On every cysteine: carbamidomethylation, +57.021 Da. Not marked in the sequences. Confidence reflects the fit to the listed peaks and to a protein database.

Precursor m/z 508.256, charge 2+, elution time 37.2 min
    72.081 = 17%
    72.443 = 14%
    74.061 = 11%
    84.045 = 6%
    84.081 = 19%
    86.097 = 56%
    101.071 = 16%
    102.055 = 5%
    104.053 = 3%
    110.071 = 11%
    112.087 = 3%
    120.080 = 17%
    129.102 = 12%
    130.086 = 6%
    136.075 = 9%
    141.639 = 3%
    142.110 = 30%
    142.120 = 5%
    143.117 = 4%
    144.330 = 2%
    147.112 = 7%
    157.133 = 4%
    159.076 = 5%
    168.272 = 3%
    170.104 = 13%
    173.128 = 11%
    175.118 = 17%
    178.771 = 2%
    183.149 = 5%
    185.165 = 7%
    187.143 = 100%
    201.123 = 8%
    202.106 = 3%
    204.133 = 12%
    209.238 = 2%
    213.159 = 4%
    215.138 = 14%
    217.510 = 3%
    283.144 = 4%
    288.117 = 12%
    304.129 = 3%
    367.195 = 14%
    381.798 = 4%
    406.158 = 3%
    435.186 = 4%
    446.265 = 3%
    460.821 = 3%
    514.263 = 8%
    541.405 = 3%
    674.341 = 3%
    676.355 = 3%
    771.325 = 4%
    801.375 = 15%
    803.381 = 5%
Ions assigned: {"y(1)": 147.112, "y(2)": 204.133, "y(3)": 367.195, "y(4)": 514.263, "y(7)": 801.375, "b(2)": 215.138, "y(1)-H2O": 129.102, "y(1)-NH3": 130.086, "a(1)": 74.061, "a(2)": 187.143, "TG internal": 159.076, "TGE internal": 288.117, "TGEF internal": 435.186, "Imm-E-H2O": 84.045, "Imm-K-NH3": 84.081, "Imm-L/I": 86.097, "Imm-E": 102.055, "Imm-F": 120.080, "Imm-Y": 136.075}
Candidates, best first:
* TITGEFYGK	almost certain, 99%
Modified residues: none; Calculated monoisotopic mass: 1014.5022 Da; Matched intensity: 59%; Backbone bonds with an ion: 5 of 8; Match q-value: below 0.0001; Protein's organism: Nitrospira moscoviensis; Precursor neutral mass: 1014.497 Da; Stretches of unproven order: T1-I2, T3-E5

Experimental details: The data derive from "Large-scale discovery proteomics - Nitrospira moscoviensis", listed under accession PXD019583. Species sampled: Nitrospira moscoviensis. Sample conditions: run type: fraction series; strain: M-1; genome: NZ_CP011801.1; material: cells; medium: NOB mineral salts medium with nitrite; setting: membrane bioreactor, steady state; extract: soluble protein fraction, high pH reversed-phase fractionated; fraction: high pH fraction 8. Cleaved with trypsin. Data acquired on Q Exactive.